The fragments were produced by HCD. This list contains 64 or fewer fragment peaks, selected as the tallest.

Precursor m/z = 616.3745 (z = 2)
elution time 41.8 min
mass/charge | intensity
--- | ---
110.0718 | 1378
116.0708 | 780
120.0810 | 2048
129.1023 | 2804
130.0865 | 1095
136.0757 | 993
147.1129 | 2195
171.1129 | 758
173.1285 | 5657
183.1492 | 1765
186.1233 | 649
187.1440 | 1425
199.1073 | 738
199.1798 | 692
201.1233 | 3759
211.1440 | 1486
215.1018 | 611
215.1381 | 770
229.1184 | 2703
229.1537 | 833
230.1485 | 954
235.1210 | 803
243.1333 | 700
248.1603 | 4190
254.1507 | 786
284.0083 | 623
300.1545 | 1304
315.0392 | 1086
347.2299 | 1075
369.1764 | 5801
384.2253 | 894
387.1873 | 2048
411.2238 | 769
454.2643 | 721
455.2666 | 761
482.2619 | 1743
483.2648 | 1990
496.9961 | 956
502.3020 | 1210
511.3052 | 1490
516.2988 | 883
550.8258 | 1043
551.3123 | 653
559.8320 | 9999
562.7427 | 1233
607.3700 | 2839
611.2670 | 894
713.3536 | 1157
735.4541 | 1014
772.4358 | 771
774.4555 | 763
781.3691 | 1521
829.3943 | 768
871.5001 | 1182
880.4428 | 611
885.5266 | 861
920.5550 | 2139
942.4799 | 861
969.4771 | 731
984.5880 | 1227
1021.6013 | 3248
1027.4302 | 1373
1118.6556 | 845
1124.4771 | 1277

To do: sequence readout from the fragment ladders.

With a charge of 2+, the precursor at m/z 616.3745 amounts to 1230.734 Da as a neutral molecule.

y series from the C-terminal end, starting value H2O + H+ (19.018):
y1 147.1129: +128.0951 = K
y2 248.1603: +101.0474 = T
y3 347.2299: +99.0696 = V
y(n) 920.5550: +573.3251 = a gap (residues unknown)
y(n) 1021.6013: +101.0463 = T
y(n) 1118.6556: +97.0543 = P
Subtract the last y ion from the whole peptide (MH+): 113.09 = L/I

The b series is read from the N-terminus and starts from a proton (1.007):
b2 211.1440: +210.1367 = possibly L/I + P (order not shown)
b(n) 772.4358: +561.2918 = a gap (residues unknown)
b(n) 885.5266: +113.0908 = L/I
b(n) 984.5880: +99.0614 = V
Last b ion to whole peptide (MH+, less water): 229.14 = possibly K + T (order not shown)

Given the precursor mass, the b ion at 772.4358 and the y ion at 920.5550 break bonds that are 460.24 apart: a gap (residues unknown)

Partial sequence: LPT(460.24 Da)LVTK. Read L as L or I.

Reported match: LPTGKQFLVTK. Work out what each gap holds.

GKQF weighs 460.243, for the gap of 460.24.
The peptide's calculated mass is 1230.734 Da.

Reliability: 0.99
Fragment matches:
mz,ion
147.11,y1
248.16,y2
347.23,y3
920.56,y8
1021.60,y9
511.31,y9 2+
1118.66,y10
559.83,y10 2+
211.14,b2
772.44,b7
885.53,b8
984.59,b9
129.10,y1-H2O
130.09,y1-NH3
230.15,y2-H2O
502.30,y9-H2O 2+
550.83,y10-H2O 2+
183.15,a2
171.11,int(PT-CO)
173.13,int(VT-CO)
186.12,int(GK)
199.11,int(PT)
201.12,int(VT)
384.23,int(PTGK)
120.08,F immonium